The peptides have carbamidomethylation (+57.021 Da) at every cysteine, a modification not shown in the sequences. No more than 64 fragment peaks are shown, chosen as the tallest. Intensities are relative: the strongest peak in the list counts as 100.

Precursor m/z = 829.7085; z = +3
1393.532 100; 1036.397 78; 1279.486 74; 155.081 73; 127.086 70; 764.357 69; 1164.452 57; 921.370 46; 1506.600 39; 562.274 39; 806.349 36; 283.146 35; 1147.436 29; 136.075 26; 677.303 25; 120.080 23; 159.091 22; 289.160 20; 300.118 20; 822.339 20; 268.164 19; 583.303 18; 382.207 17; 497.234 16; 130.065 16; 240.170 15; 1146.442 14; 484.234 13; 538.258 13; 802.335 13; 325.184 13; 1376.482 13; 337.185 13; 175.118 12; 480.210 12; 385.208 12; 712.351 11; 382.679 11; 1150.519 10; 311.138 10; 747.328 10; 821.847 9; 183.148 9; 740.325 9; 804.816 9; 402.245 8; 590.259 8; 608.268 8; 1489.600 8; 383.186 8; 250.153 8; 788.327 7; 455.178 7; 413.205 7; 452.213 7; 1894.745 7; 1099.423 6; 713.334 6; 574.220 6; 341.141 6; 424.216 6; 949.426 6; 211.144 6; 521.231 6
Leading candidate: FYPSDIAVEWESNGQPENNYK
Confidence in the match: 90%
PTMs: none; Error: +0.4 ppm; Bonds covered: 6 of 20; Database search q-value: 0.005; Observed mass: 2486.104 Da; Residues whose order the peaks leave open: F1-Y2, P3-E11, S12-N13, G14-Q15, P16-E17, N19-K21
Peak assignments:
764.357 → y6
283.146 → a2
136.075 → immonium Y
120.080 → immonium F
159.091 → immonium W
538.258 → y4
382.679 → y6^2
1150.519 → y10
311.138 → b2
747.328 → y6-NH3
424.216 → y3
949.426 → y8
521.231 → y4-NH3

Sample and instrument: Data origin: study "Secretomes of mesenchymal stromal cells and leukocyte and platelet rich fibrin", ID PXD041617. Sample source (organism): Homo sapiens. The sample: material: L-PRF conditioned medium; extract: conditioned medium, 3 kDa ultrafiltration. Protease for the digest: trypsin. Measured on LTQ Orbitrap Elite (HCD).